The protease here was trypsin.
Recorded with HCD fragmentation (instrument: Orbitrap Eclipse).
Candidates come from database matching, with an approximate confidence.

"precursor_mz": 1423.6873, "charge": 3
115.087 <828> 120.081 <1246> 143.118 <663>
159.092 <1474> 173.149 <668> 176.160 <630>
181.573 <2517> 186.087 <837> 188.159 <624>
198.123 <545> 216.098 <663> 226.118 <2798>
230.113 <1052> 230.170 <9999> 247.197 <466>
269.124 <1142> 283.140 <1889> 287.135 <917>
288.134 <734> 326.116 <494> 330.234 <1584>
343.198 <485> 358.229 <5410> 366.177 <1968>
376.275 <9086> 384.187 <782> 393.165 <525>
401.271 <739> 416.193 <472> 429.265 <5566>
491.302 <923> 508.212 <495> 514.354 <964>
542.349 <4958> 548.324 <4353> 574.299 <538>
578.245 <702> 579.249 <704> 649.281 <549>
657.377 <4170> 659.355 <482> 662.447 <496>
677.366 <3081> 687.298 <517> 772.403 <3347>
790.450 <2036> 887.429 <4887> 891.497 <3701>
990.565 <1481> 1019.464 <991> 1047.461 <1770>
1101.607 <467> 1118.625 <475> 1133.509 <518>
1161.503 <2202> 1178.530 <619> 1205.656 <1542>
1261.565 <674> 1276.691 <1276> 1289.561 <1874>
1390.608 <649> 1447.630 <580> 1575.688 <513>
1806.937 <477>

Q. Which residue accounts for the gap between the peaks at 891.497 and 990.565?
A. Peak-to-peak difference 99.068; matches valine (V), residue mass 99.068.

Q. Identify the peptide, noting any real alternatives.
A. {"(+229.16)-QAIDDDC(+57.02)NQTGQMTAGLLDWPQGTFASQVTLEGDK(+229.16)": "near certain, 99%"}

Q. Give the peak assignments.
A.
120.081 → F immonium
159.092 → W immonium
186.087 → int. GQ
198.123 → int. PQ-CO
216.098 → int. SQ
226.118 → int. PQ
230.113 → int. QT
230.170 → intact tag
269.124 → int. QTG-H2O
283.140 → int. PQG
287.135 → int. QTG
330.234 → a1+
343.198 → int. TAGL
358.229 → b1+
376.275 → y1+
384.187 → int. PQGT
401.271 → a2+
429.265 → b2+
491.302 → y2+
514.354 → a3+
542.349 → b3+
548.324 → y3+
657.377 → b4+
659.355 → y4-H2O+
677.366 → y4+
772.403 → b5+
790.450 → y5+
887.429 → b6+
891.497 → y6+
990.565 → y7+
1019.464 → a7+
1047.461 → b7+
1101.607 → y8-NH3+
1118.625 → y8+
1133.509 → a8+
1161.503 → b8+
1205.656 → y9+
1261.565 → a9+
1276.691 → y10+
1289.561 → b9+
1390.608 → b10+
1447.630 → b11+
1575.688 → b12+
1806.937 → y15+

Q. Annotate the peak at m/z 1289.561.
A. m/z: 1289.561 | Ion: b9+ | Description: the first 9 residues (QAIDDDCNQ), charge 1+

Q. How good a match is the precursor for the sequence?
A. With a calculated m/z of 1423.6875, the error comes to -0.2 ppm.

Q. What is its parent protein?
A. Electron transfer flavoprotein subunit beta (Etfb, Q9DCW4), residues 125 to 159 (shared; other genes: 1).

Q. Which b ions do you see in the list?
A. b1, b2, b3, b4, b5, b6, b7, b8, b9, b10, b11 and b12.